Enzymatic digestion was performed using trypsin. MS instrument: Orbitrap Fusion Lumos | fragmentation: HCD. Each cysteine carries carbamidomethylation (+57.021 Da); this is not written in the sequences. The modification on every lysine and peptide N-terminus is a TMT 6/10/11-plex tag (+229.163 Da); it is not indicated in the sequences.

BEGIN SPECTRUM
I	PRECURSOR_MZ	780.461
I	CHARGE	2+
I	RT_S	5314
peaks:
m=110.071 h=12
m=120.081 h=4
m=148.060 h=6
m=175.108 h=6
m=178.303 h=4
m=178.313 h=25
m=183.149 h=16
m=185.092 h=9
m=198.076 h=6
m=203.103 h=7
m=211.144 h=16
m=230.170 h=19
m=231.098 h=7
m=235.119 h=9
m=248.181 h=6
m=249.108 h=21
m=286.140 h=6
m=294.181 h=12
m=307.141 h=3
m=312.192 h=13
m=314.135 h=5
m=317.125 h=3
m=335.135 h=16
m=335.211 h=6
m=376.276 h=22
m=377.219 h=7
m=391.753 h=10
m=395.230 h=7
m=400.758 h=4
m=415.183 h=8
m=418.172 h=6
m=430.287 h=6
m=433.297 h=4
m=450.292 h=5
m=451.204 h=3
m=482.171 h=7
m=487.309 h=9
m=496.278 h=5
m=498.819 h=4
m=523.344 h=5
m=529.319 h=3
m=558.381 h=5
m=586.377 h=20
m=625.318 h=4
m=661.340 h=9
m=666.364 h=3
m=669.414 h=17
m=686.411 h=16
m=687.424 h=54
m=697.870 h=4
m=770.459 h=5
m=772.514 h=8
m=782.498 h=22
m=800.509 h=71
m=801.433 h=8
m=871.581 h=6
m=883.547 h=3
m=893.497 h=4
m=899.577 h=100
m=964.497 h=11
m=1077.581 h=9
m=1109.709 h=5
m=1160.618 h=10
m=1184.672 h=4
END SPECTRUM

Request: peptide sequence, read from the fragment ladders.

The precursor sits at m/z 780.461 with charge 2+, so the neutral mass is 1558.907 Da.

y series from the C-terminal end, starting value H2O + H+ (19.018):
y1 148.060: +129.042 = E
y2 249.108: +101.048 = T
y4 451.204: +202.096 = a gap consistent with A + M, or T + T
y6 661.340: +210.136 = a gap consistent with L/I + P
The gap from the last y ion to the whole peptide (MH+) is 898.57, which corresponds to residues left unassigned

The b series is read from the N-terminus and starts from a proton (1.007):
b2 430.287: +429.280 = a gap consistent with L/I + S, or T + V, after taking off the terminal +229.16
b3 487.309: +57.022 = G
b4 586.377: +99.068 = V
b5 687.424: +101.047 = T
b6 800.509: +113.085 = L/I
b7 899.577: +99.068 = V
b9 1109.709: +210.132 = a gap consistent with L/I + P

Result: {429.280}GVTLV{210.132}{202.096}TE, incomplete where a mass is shown. L is written for L/I.

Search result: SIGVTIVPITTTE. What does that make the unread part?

429.280 = [+229.1629]-SI (calculated 429.279)
210.132 = PI (calculated 210.137)
202.096 = TT (calculated 202.095)
Its calculated mass is 1558.902 Da, and the precursor gives 1558.907.

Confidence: 0.99
Ions assigned: 148.060 is y_1, 175.108 is TT-CO internal, 183.149 is PI-CO internal, 185.092 is TT-H2O internal, 203.103 is TT internal, 211.144 is PI internal, 230.170 is cleaved tag, 231.098 is y_2-H2O, 249.108 is y_2, 294.181 is PIT-H2O internal, 312.192 is PIT internal, 430.287 is b_2, 451.204 is y_4, 487.309 is b_3, 558.381 is a_4, 586.377 is b_4, 661.340 is y_6, 669.414 is b_5-H2O, 687.424 is b_5, 772.514 is a_6, 782.498 is b_6-H2O, 800.509 is b_6, 871.581 is a_7, 899.577 is b_7, 1109.709 is b_9